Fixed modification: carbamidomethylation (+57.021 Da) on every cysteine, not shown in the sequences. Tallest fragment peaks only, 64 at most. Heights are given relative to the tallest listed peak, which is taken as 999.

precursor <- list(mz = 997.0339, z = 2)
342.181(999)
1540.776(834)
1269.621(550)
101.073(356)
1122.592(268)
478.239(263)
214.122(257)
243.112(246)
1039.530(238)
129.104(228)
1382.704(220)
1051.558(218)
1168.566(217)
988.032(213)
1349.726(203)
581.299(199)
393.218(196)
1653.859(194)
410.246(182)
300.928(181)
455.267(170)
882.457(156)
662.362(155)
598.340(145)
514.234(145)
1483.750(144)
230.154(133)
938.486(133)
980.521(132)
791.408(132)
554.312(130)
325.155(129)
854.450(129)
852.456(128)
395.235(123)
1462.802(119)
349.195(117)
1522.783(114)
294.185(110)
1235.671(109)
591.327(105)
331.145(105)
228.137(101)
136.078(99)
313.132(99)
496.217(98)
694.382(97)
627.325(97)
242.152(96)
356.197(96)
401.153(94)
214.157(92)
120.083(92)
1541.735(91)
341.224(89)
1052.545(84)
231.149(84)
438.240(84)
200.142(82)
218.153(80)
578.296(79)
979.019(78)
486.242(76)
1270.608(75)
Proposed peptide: QW(ox)SLLNLAAQSALGETKF (confidence 0.75)
Measured neutral mass: 1992.053 Da
Interpreted peaks:
- a1, 101.073
- y11, 1122.592
- y10, 1051.558
- precursor-H2O^2, 988.032
- y13, 1349.726
- y5, 581.299
- b4-NH3, 514.234
- y9, 980.521
- b7-NH3, 854.450
- y8, 852.456
- y3, 395.235
- y14, 1462.802
- y2, 294.185
- y12, 1235.671
- b2, 331.145
- b2-H2O, 313.132
- y6, 694.382
- b5-NH3, 627.325
- int(ALG), 242.152
- b3-NH3, 401.153
- imm. F, 120.083
- int(LLN), 341.224

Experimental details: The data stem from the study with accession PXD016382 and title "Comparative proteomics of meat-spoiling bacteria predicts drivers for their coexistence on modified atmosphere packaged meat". Recorded for this sample: material: bacterial cells; medium: meat simulation medium; time: exponential growth phase. Digest: trypsin. Mass spectrometer: Q Exactive HF-X. Fragmentation method: HCD.